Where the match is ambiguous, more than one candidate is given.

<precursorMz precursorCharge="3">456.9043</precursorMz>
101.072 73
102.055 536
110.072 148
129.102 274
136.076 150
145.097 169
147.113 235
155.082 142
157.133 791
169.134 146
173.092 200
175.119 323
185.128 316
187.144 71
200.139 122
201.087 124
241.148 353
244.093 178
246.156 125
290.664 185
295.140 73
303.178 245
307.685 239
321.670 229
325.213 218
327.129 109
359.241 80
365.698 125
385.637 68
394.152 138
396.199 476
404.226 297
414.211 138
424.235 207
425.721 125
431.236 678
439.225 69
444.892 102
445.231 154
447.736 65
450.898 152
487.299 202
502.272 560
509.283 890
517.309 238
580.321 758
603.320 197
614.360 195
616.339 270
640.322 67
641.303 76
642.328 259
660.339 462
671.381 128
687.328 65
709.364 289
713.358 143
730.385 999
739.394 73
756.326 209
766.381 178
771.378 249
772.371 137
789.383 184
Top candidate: [-17.0265]-QRQLAEGTAQQR
Match confidence: 99%
Lower-ranked matches: none close
Elemental formula: C55H93N21O20
Share of listed intensity explained: 57%
Bond coverage: 9 of 11
Species: Homo sapiens
Order taken from the database: Q1-Q3
Explained peaks: 175.119 [y1]; 303.178 [y2]; 431.236 [y3]; 502.272 [y4]; 603.320 [y5]; 660.339 [y6]; 789.383 [y7]; 396.199 [b3]; 509.283 [b4]; 580.321 [b5]; 290.664 [b5(2+)]; 709.364 [b6]; 766.381 [b7]; 414.211 [y3-NH3]; 642.328 [y6-H2O]; 321.670 [y6-H2O(2+)]; 771.378 [y7-H2O]; 450.898 [parent-H2O(3+)]; 145.097 [internal TA-CO]; 155.082 [internal TA-H2O]; 157.133 [internal LA-CO]; 173.092 [internal TA]; 185.128 [internal LA]; 201.087 [internal AE]; 101.072 [imm(Q)]; 102.055 [imm(E)]

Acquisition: The sample analysed here came from Homo sapiens. His10-SUMO-2 conjugates purified in one step under denaturing conditions, digested, and analysed by label-free LC-MS/MS on a Q Exactive. Enzyme: trypsin. Fragmentation: HCD.